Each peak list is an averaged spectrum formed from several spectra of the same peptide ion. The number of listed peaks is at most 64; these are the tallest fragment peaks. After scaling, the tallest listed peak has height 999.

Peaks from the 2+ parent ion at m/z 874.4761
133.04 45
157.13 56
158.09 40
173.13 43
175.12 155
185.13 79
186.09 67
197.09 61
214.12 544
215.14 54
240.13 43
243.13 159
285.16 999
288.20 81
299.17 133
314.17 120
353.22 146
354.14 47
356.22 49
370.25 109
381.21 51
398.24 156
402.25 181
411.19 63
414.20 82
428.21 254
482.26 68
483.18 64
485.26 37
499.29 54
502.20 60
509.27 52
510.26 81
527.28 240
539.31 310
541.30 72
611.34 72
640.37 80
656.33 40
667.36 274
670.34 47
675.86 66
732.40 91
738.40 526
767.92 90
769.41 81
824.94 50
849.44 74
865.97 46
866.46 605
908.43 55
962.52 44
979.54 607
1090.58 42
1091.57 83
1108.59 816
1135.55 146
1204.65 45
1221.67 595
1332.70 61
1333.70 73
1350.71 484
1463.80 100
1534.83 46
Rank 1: VNALEIELQAQHNLR (confidence 99%)
Modifications: none
Elemental formula: C75H126N24O24
Monoisotopic mass: 1746.9377 Da
Share of listed intensity explained: 90%
Cleavages seen: 14 of 14
Peak identities:
175.12	y1
288.20	y2
402.25	y3
539.31	y4
667.36	y5
738.40	y6
866.46	y7
979.54	y8
1108.59	y9
1221.67	y10
611.34	y10^2
1350.71	y11
675.86	y11^2
1463.80	y12
732.40	y12^2
1534.83	y13
767.92	y13^2
824.94	y14^2
214.12	b2
285.16	b3
398.24	b4
527.28	b5
640.37	b6
769.41	b7
158.09	y1-NH3
849.44	y7-NH3
962.52	y8-NH3
1090.58	y9-H2O
1091.57	y9-NH3
1204.65	y10-NH3
1332.70	y11-H2O
1333.70	y11-NH3
197.09	b2-NH3
381.21	b4-NH3
509.27	b5-H2O
510.26	b5-NH3
370.25	a4
499.29	a5
865.97	prec-NH3^2
157.13	int AL-CO
185.13	int AL
186.09	int NA
215.14	int LE-CO
243.13	int LE
299.17	int NAL
314.17	int ALE
356.22	int LEI
428.21	int NALE
485.26	int LEIE

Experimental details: The analysed material came from Homo sapiens. Fragmentation: HCD.